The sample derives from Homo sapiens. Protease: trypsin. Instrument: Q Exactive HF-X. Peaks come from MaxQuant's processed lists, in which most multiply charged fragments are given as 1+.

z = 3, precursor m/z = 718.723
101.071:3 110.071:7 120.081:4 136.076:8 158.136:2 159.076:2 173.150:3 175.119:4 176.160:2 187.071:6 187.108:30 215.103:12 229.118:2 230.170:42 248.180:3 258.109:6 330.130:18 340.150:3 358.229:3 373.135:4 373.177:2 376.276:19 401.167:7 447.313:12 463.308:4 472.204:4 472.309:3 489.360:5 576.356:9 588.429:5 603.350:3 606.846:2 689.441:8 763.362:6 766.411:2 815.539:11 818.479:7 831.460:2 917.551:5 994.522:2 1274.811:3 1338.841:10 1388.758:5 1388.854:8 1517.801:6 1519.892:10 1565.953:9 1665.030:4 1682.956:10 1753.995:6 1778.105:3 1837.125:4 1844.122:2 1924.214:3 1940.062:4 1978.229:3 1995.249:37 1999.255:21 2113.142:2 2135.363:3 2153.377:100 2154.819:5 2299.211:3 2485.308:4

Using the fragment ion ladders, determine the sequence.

The neutral mass of the precursor (m/z 718.723, 3+) is 2153.147 Da.

Here is the y series, read from the C-terminus and starting from water plus a proton (19.018):
y1 376.276: +357.258 = K(+229.16)
y2 447.313: +71.037 = A
y3 576.356: +129.043 = E
y4 689.441: +113.085 = L/I
y5 818.479: +129.038 = E
y6 917.551: +99.072 = V
y7 1274.811: +357.260 = K(+229.16)
y8 1388.854: +114.043 = N
y9 1519.892: +131.038 = M
y10 1682.956: +163.064 = Y
y11 1753.995: +71.039 = A
y? 1940.062: +186.067 = a gap that could be W, or A + D, or E + G
The last y ion falls 214.09 short of MH+, which corresponds to a gap that could be D + V

b-ion series, N-terminus onward, starting at 1.007 (a proton):
b2 215.103: +214.096 = a gap that could be D + V
b3 330.130: +115.027 = D
b4 401.167: +71.037 = A
b5 472.204: +71.037 = A

Result: [gap 214.096]DAAYMNK[TMT6plex]VELEAK[TMT6plex], incomplete where a mass is shown. Any L could be I.

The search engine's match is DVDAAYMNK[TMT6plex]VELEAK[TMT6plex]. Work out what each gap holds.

214.096: DV, 214.095 by calculation
Total: 2153.144 Da calculated, 2153.147 Da from the precursor.

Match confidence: high
Interpreted peaks: 136.08 (immonium Y), 187.11 (a(2)), 215.10 (b(2)), 230.17 (whole tag), 258.11 (int DAA), 330.13 (b(3)), 376.28 (y(1)), 401.17 (b(4)), 447.31 (y(2)), 472.20 (b(5)), 576.36 (y(3)), 603.35 (int MNK[TMT6plex]), 689.44 (y(4)), 766.41 (int YMNK[TMT6plex]), 818.48 (y(5)), 917.55 (y(6)), 1274.81 (y(7)), 1388.85 (y(8)), 1519.89 (y(9)), 1682.96 (y(10)), 1754.00 (y(11)), 1940.06 (y(13))